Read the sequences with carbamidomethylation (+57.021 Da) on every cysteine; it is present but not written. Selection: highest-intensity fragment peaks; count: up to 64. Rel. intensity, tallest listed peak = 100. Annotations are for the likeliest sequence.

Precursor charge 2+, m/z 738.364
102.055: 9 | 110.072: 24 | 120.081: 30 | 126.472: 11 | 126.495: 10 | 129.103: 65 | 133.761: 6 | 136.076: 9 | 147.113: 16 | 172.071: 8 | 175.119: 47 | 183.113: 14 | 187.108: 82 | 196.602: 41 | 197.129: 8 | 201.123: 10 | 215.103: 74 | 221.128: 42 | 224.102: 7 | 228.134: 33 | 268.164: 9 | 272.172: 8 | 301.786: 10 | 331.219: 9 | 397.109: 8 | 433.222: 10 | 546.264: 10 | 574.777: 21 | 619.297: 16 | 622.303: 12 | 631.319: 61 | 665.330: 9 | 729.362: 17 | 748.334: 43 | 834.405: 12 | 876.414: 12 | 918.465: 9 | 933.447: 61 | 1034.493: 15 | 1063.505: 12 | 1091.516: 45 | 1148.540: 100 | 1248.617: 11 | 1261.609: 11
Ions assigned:
immonium E: 102.055
internal NG: 172.071
y1: 175.119
a2: 187.108
b2: 215.103
internal LGG: 228.134
y4: 433.222
y10²⁺: 546.264
y11²⁺: 574.777
y5: 619.297
y12-H2O²⁺: 622.303
y12²⁺: 631.319
precursor-H2O²⁺: 729.362
y6: 748.334
y8: 933.447
y9: 1034.493
y10: 1091.516
y11: 1148.540
y12: 1261.609
Top hit: DVLGGTGKEWNGSR
Confidence in the match: almost certain, 99%
Elemental formula: C62H98N20O22 | Monoisotopic mass: 1474.7165 Da | Share of listed intensity explained: 63% | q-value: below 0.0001 | Observed mass: 1474.713 Da

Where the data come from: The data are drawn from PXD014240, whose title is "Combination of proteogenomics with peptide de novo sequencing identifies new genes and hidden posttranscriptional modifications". organism=Sordaria macrospora. Sample conditions: strain: R19027 (wild type); genotype: wild type; genome: PRJNA391581; material: mycelium; time: 7 days; medium: BMM liquid medium; method: trypsin digestion, pH 8. Digestion was done with trypsin.